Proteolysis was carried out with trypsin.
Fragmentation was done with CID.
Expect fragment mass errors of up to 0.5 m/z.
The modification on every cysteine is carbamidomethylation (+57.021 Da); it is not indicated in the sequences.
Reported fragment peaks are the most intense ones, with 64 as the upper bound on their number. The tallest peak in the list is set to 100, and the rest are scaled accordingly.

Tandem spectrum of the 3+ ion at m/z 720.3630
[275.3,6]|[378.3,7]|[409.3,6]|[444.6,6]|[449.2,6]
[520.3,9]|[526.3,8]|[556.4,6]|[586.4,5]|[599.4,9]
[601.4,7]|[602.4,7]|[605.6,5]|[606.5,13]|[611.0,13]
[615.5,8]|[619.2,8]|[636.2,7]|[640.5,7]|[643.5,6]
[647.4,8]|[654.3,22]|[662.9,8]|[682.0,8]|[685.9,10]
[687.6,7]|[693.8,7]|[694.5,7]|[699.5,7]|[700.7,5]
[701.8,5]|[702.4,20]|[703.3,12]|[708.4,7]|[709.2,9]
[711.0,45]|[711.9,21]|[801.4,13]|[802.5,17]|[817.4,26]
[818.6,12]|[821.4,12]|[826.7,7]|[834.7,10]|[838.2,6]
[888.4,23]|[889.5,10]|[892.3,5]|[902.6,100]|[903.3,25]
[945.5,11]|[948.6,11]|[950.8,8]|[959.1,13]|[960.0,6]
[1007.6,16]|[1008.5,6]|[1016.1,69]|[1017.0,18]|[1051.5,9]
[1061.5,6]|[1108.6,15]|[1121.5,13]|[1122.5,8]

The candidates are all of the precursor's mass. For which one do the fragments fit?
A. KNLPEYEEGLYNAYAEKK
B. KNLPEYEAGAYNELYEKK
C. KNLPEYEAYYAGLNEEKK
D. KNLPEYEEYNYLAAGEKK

Best fit: C
Match counts for b and y ions: 6 for A, 7 for B, 16 for C and 6 for D.

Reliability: almost certain
Annotation:
| m/z | ion |
|---|---|
| 275.3 | y2 |
| 409.3 | y7^2+ |
| 526.3 | y9^2+ |
| 636.2 | b10^2+ |
| 643.5 | y11^2+ |
| 647.4 | y5 |
| 817.4 | y7 |
| 818.6 | y7 isotope |
| 888.4 | y8 |
| 889.5 | y8 isotope |
| 902.6 | y15^2+ |
| 945.5 | b8 |
| 959.1 | y16^2+ |
| 1016.1 | y17^2+ |
| 1051.5 | y9 |
| 1108.6 | b9 |